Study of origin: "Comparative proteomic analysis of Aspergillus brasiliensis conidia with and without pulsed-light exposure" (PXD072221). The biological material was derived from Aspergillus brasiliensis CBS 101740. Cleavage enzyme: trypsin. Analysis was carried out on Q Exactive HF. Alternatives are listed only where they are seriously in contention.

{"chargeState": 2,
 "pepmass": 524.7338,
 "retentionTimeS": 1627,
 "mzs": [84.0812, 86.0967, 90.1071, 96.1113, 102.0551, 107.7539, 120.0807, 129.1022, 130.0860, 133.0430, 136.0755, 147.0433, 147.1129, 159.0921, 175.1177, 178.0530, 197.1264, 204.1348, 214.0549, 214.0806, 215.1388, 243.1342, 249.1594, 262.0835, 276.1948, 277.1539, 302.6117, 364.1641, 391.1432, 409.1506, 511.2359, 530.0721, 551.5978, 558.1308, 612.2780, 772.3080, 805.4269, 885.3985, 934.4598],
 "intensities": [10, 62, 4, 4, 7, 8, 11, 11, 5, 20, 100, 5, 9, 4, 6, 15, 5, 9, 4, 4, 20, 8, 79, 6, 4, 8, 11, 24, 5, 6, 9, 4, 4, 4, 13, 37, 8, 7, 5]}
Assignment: YIC(+57.02)TFC(+57.02)GK (confidence 99%)
Monoisotopic mass: 1047.4518 Da; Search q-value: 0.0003; Taxon: Aspergillus brasiliensis; Neutral mass: 1047.453 Da; Residues the ladder does not order: none
Ion assignments: y1 (147.1129) | y2 (204.1348) | y3 (364.1641) | y4 (511.2359) | y5 (612.2780) | y6 (772.3080) | y7 (885.3985) | b2 (277.1539) | y1-H2O (129.1022) | y1-NH3 (130.0860) | a2 (249.1594) | int. C(+57.02)T (262.0835) | int. C(+57.02)TF-H2O (391.1432) | int. C(+57.02)TF (409.1506) | imm(K-NH3) (84.0812) | imm(L/I) (86.0967) | imm(F) (120.0807) | imm(C(cam)) (133.0430) | imm(Y) (136.0755)